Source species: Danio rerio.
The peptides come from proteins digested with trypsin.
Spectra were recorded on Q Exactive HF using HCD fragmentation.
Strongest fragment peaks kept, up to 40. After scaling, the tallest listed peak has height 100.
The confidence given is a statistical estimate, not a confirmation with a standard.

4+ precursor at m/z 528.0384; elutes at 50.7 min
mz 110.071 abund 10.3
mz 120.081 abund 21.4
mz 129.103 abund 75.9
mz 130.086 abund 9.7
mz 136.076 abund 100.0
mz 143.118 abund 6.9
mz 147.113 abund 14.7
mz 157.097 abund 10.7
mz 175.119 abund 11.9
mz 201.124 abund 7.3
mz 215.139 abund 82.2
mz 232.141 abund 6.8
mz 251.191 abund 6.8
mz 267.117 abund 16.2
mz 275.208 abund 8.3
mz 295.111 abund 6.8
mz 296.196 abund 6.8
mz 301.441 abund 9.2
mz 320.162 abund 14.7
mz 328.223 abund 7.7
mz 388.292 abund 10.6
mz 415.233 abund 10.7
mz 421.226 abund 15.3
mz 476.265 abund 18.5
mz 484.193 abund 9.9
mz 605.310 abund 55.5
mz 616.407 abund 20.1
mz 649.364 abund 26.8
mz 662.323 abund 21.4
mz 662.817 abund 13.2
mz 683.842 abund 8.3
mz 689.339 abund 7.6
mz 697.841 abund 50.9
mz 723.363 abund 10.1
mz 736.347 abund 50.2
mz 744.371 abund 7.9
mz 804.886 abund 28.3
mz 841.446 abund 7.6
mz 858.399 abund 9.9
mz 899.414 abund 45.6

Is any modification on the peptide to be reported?
Modifications to report: none.

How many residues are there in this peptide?
Its length is 17 residues.

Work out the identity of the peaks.
147.113 y(1) +K, 275.208 y(2) +K, 388.292 y(3) +L, 251.191 y(4)^2+ +L, 616.407 y(5) +D, 649.364 y(16)^3+, 662.323 b(10)^2+, 697.841 b(11)^2+ +A, 804.886 b(13)^2+ +VD, 129.103 y(1)-H2O, 130.086 y(1)-NH3, 136.076 immonium Y

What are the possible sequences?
{"YYRPDLTREEAVDLLKK": "confident"}

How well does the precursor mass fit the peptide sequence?
From the calculated m/z, 528.0389, an error of -1.0 ppm follows.

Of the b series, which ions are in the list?
b10, b11 and b13.